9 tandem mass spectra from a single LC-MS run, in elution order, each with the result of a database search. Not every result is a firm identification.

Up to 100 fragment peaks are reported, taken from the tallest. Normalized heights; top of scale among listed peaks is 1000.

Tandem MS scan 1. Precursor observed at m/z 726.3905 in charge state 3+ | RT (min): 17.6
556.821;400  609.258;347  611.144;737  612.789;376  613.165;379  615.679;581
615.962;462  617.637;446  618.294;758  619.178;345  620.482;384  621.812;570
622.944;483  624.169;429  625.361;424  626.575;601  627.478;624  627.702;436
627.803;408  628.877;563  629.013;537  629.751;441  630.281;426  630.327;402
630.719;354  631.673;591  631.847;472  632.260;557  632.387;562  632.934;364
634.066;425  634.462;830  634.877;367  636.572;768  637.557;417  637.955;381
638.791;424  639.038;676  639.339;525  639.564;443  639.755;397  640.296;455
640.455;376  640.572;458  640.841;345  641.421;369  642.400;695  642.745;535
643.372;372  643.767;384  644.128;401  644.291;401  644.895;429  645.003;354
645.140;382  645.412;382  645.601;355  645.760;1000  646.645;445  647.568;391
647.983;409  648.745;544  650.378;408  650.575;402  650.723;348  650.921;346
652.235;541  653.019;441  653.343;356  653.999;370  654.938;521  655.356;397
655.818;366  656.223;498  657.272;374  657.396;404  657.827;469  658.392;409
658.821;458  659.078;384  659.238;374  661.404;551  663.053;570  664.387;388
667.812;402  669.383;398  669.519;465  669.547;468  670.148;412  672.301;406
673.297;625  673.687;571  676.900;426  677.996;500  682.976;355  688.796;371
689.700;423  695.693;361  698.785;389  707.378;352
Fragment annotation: no ion series assigned
Possible sequences: no confident match

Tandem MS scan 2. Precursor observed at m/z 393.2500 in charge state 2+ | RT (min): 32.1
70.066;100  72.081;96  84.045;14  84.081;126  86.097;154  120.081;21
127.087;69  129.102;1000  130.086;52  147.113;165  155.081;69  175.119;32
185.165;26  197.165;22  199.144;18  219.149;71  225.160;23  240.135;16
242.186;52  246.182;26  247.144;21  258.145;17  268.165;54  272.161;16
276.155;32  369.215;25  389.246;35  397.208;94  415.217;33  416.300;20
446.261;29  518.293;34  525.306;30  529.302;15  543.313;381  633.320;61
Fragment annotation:
y1	147.113
y2	276.155
y4	446.261
y5	543.313
y5^2	272.161
b2	242.186
y1-H2O	129.102
y1-NH3	130.086
y2-H2O	258.145
y5-H2O	525.306
b2-NH3	225.160
int PGL	268.165
int PGLE	397.208
immonium P	70.066
immonium E-H2O	84.045
immonium K-NH3	84.081
immonium L/I	86.097
Possible sequences:
1) LKPGLEK with an M+1 precursor - 90%
Order not fixed by the main ion series: L1-K2, G4-L5

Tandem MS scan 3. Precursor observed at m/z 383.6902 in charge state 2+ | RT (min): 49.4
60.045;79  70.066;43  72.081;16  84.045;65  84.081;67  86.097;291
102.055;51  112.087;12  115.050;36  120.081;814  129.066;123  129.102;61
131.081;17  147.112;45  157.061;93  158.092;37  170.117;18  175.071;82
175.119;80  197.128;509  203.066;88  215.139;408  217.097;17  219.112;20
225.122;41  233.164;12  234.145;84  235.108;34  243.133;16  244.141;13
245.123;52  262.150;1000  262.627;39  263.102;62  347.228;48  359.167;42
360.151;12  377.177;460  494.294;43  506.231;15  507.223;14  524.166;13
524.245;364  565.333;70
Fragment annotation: no ion series assigned
Possible sequences: unassigned

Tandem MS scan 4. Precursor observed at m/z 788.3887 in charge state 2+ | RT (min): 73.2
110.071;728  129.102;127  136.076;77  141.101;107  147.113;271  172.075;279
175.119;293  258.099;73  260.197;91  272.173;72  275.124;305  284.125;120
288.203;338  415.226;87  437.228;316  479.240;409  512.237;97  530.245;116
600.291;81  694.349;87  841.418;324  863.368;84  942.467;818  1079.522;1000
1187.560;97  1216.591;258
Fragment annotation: no ion series assigned
Possible sequences: none found

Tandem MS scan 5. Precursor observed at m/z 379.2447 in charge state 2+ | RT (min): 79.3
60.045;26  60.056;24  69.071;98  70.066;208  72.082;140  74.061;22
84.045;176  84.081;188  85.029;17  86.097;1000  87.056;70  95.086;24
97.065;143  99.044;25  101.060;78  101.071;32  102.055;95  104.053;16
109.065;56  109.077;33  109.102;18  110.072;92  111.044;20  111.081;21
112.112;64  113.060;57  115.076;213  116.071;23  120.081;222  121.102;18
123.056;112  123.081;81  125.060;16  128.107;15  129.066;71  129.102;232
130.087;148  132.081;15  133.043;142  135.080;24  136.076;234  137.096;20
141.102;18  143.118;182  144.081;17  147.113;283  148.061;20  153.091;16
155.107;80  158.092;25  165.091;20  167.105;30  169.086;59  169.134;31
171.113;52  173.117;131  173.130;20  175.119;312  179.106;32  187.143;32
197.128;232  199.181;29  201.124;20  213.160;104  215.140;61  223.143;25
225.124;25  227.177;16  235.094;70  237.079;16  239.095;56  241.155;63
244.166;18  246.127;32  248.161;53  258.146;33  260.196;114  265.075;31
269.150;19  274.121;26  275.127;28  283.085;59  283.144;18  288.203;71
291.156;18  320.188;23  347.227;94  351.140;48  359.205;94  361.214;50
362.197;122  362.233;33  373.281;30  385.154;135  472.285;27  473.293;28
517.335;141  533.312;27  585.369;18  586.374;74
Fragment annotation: no ion series assigned
Possible sequences: not identified

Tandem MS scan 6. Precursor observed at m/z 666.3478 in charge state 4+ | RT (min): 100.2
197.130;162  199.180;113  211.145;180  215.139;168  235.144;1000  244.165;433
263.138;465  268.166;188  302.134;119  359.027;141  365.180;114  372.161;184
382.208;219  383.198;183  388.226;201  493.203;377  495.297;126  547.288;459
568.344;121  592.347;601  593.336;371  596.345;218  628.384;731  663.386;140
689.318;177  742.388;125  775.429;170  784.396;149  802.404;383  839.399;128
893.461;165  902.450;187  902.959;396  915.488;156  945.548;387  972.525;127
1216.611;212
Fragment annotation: no ion series assigned
Possible sequences: none found

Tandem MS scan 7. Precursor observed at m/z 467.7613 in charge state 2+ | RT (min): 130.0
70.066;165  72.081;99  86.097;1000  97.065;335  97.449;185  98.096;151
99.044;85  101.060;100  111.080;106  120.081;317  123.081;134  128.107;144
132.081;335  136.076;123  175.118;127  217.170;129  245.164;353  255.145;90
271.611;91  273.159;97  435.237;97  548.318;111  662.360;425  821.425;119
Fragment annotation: no ion series assigned
Possible sequences: none found

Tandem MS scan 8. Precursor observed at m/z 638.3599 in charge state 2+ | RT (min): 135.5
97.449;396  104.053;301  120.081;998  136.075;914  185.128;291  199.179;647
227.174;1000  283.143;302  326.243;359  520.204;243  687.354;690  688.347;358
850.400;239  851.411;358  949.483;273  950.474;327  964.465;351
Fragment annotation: no ion series assigned
Possible sequences: no confident match

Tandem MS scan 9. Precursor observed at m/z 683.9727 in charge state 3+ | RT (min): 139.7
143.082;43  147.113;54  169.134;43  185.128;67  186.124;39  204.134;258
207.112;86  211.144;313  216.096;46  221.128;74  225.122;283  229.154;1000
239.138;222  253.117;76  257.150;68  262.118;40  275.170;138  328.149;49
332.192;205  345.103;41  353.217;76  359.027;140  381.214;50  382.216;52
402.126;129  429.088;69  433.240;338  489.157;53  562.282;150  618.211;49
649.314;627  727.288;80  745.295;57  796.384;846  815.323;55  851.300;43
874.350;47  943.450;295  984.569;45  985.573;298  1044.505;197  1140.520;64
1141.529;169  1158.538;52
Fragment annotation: no ion series assigned
Possible sequences: none found

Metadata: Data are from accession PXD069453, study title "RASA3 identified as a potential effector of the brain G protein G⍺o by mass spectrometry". Organism of origin: Mus musculus. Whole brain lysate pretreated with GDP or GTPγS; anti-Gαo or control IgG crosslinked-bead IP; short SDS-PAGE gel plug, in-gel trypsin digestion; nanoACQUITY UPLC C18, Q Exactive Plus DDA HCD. Conditions of this sample: material: whole brain lysate immunoprecipitate; treatment: control IgG IP; extract: gel plug in-gel tryptic digest. Enzymatic digestion was performed using trypsin. Spectra were acquired on Q Exactive Plus.